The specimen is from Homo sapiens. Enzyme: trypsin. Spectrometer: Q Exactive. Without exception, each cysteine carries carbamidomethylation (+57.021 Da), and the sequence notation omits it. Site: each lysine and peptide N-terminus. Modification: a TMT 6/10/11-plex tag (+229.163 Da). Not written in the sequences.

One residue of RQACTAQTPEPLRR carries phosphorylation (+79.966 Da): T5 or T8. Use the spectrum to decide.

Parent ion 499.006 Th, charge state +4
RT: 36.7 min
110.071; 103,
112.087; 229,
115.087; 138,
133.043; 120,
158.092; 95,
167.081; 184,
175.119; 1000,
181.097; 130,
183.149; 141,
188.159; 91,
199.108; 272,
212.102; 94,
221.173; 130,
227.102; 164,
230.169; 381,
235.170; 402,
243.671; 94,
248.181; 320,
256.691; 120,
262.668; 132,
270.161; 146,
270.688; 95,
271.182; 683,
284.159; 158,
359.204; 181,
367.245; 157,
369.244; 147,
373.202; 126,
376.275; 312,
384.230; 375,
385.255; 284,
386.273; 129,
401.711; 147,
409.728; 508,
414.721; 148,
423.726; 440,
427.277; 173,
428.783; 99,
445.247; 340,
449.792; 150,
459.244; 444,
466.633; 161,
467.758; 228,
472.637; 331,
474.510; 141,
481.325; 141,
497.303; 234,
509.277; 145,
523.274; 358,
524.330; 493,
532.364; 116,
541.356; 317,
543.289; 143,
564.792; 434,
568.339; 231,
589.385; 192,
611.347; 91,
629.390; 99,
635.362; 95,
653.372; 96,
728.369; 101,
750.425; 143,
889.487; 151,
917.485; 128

It sits on T8: RQACTAQT[+79.9663]PEPLRR. The assignment to T8 agrees with b_5(2+) at 423.726, b_6(2+) at 459.244 and b_7(2+) at 523.274, while the assignment to T5 does not.

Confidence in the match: 99%
Ion assignments: 175.119 -> y_1, 271.182 -> y_4(2+), 524.330 -> y_4-17, 459.244 -> b_6(2+), 423.726 -> b_5(2+), 564.792 -> b_8-98(2+), 230.169 -> tag ion, 384.230 -> y_6(2+), 523.274 -> b_7(2+), 541.356 -> y_4, 199.108 -> int(PE-28), 497.303 -> b_2-17, 568.339 -> b_3-17, 112.087 -> imm R-17, 427.277 -> y_3-17, 227.102 -> int(PE), 367.245 -> int(PLR), 889.487 -> a_6, 414.721 -> b_5-18(2+), 750.425 -> y_6-17, 474.510 -> precursor-98(4+), 262.668 -> y_4-17(2+), 386.273 -> b_1, 917.485 -> b_6, 373.202 -> b_4(2+), 133.043 -> imm C(cam), 728.369 -> b_4-17, 653.372 -> y_5-17, 158.092 -> y_1-17